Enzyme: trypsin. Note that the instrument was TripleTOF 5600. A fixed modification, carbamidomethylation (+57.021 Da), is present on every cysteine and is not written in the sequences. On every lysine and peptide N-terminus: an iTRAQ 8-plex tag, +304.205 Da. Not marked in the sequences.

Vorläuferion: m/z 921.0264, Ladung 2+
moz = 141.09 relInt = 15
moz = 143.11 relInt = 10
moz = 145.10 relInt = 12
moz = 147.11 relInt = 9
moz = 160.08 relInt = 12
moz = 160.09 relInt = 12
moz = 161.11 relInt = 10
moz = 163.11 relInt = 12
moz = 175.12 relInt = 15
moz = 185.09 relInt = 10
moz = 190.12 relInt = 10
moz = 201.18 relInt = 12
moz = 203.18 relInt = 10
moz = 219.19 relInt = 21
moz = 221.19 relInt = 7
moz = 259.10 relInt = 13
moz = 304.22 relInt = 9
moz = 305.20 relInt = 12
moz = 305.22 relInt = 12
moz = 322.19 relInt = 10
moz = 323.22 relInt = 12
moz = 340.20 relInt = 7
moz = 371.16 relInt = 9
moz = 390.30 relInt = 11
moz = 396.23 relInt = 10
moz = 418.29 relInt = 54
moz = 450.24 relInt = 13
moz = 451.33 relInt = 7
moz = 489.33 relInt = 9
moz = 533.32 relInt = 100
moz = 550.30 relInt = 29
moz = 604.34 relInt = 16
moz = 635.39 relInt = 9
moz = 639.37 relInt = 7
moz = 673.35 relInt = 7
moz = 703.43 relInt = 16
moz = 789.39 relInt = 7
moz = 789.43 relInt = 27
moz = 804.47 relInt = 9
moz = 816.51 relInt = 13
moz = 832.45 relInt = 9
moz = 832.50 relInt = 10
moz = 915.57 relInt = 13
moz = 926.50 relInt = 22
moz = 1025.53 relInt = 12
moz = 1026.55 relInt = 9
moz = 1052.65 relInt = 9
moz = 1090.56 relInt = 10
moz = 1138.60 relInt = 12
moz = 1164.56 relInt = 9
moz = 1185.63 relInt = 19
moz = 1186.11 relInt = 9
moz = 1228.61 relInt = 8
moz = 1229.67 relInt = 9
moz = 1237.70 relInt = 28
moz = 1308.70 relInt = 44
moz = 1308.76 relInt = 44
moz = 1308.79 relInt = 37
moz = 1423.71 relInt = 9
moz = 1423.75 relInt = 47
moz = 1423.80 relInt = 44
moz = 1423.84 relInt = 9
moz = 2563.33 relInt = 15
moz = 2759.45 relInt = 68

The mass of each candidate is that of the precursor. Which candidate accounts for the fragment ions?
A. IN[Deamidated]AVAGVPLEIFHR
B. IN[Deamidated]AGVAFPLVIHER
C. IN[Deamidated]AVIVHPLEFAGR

Choose C, IN[Deamidated]AVIVHPLEFAGR.

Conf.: confident, 99%
What each peak is: 175.12 is y1 | 450.24 is y4 | 789.43 is y7 | 926.50 is y8 | 1237.70 is y11 | 1308.76 is y12 | 1423.75 is y13 | 418.29 is b1 | 533.32 is b2 | 703.43 is b4 | 816.51 is b5 | 915.57 is b6 | 1052.65 is b7 | 390.30 is a1